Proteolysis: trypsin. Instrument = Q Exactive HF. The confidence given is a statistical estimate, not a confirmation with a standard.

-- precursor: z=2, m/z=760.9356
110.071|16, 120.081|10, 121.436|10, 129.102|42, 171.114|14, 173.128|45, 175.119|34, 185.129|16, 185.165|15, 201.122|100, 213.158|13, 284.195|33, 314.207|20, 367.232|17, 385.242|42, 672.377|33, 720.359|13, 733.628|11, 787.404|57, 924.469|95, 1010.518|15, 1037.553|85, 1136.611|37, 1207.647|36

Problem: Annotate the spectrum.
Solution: 175.119 is y1 +R | 672.377 is y6 | 787.404 is y7 +D | 924.469 is y8 +H | 1037.553 is y9 +L | 1136.611 is y10 +V | 1207.647 is y11 +A | 201.122 is b2 +TV | 314.207 is b3 +I | 385.242 is b4 +A | 367.232 is b4-H2O | 173.128 is a2 | 171.114 is int. AV | 185.129 is int. IA | 185.165 is int. VI-CO | 213.158 is int. VI | 284.195 is int. VIA | 110.071 is immonium H

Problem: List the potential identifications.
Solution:
1. TVIAVLHDLNQAAR (confidence 90%)

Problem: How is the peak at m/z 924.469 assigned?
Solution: You are looking at y8 at m/z 924.469, which corresponds to the last 8 residues (HDLNQAAR), charge 1+.

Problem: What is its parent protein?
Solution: ABC transporter ATP-binding protein (PWF71_01600, A0AAJ6AQL0, Microbacterium maritypicum), residues 195 to 208; number of other genes with the same peptide: 2.

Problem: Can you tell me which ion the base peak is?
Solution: The annotation at m/z 201.122 is b2, which stands for the first 2 residues (TV), charge 1+.